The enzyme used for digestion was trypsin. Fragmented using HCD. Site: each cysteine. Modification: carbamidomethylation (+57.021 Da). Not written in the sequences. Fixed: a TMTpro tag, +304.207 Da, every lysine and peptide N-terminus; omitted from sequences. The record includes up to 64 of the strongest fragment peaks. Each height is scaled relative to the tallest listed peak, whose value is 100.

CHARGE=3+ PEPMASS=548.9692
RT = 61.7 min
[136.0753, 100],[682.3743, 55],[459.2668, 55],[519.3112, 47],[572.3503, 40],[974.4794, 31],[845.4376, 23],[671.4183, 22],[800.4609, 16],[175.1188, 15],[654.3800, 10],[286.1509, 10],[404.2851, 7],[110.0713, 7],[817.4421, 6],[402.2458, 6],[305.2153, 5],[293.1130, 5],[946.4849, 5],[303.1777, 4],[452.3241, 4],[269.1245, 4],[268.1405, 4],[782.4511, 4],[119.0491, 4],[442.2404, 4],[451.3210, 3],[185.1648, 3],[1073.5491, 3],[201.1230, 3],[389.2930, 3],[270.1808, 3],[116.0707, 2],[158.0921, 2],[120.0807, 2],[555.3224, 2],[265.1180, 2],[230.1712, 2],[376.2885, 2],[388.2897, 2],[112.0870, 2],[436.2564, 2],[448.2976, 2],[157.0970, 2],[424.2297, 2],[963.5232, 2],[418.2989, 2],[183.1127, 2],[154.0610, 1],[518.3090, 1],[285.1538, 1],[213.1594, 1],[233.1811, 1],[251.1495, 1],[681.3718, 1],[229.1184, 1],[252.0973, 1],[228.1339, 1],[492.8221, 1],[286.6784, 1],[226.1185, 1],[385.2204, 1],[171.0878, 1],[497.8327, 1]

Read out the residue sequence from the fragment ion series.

The neutral mass calculated from the precursor m/z 548.9692 and charge 3+ is 1643.886 Da.

y ions in order from the C-terminus, measured from water plus a proton (19.018):
y1 175.1188: +156.1010 = R
y2 303.1777: +128.0589 = Q
y3 402.2458: +99.0681 = V
y4 459.2668: +57.0210 = G
y5 572.3503: +113.0835 = L/I
y6 671.4183: +99.0680 = V
y7 800.4609: +129.0426 = E
y8 963.5232: +163.0623 = Y
How far from the last y ion to MH+? 681.37 = an unassigned stretch

b ions, from the N-terminus, starting at a proton (1.007):
b1 404.2851: +403.2778 = V with the terminal +304.21
b2 519.3112: +115.0261 = D
b3 682.3743: +163.0631 = Y
b4 845.4376: +163.0633 = Y
b5 974.4794: +129.0418 = E
b6 1073.5491: +99.0697 = V

The peptide assignment is VDYYEVLGVQR, for which the calculated mass is 1643.884 Da. The steps do not tell L from I, so the letters chosen there are not shown by the ladders.

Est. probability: 0.99
Fragment matches:
| m/z | ion |
|---|---|
| 112.0870 | Imm-R-NH3 |
| 136.0753 | Imm-Y |
| 157.0970 | int GV |
| 158.0921 | y1-NH3 |
| 175.1188 | y1 |
| 185.1648 | int VL-CO |
| 201.1230 | int EV-CO |
| 213.1594 | int VL |
| 228.1339 | int VQ |
| 229.1184 | int EV |
| 265.1180 | int YE-CO |
| 270.1808 | int VLG |
| 285.1538 | int GVQ |
| 286.1509 | y2-NH3 |
| 286.6784 | y5^2 |
| 293.1130 | int YE |
| 303.1777 | y2 |
| 305.2153 | cleaved tag |
| 376.2885 | a1 |
| 385.2204 | y3-NH3 |
| 402.2458 | y3 |
| 404.2851 | b1 |
| 442.2404 | y4-NH3 |
| 459.2668 | y4 |
| 519.3112 | b2 |
| 555.3224 | y5-NH3 |
| 572.3503 | y5 |
| 654.3800 | a3 |
| 671.4183 | y6 |
| 682.3743 | b3 |
| 782.4511 | y7-H2O |
| 800.4609 | y7 |
| 817.4421 | a4 |
| 845.4376 | b4 |
| 946.4849 | a5 |
| 963.5232 | y8 |
| 974.4794 | b5 |
| 1073.5491 | b6 |